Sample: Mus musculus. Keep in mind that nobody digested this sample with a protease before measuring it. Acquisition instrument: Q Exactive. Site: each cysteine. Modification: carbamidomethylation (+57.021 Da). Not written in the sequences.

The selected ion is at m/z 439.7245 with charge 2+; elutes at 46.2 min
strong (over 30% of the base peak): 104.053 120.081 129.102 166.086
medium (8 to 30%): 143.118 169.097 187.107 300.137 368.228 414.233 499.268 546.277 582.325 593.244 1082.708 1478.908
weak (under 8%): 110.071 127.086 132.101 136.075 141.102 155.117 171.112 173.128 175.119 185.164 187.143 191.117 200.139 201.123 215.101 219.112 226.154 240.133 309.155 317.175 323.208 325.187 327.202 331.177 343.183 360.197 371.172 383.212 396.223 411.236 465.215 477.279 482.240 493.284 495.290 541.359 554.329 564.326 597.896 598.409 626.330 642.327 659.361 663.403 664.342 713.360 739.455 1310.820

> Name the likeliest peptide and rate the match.
1. DVKAPAMF 90%

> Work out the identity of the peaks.
104.053 [imm. M], 120.081 [imm. F], 141.102 [int AP-CO], 166.086 [y1], 169.097 [int AP], 187.107 [a2], 200.139 [int KA], 215.101 [b2], 240.133 [int APA], 300.137 [int PAM], 325.187 [b3-H2O], 368.228 [int KAPA], 371.172 [int APAM], 396.223 [b4-H2O], 414.233 [b4], 465.215 [y4], 554.329 [a6], 582.325 [b6], 664.342 [y6], 713.360 [b7]

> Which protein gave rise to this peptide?
Small ribosomal subunit protein eS1 (Rps3a, P97351), residues 32 to 39.

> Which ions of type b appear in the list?
b2, b4, b6 and b7.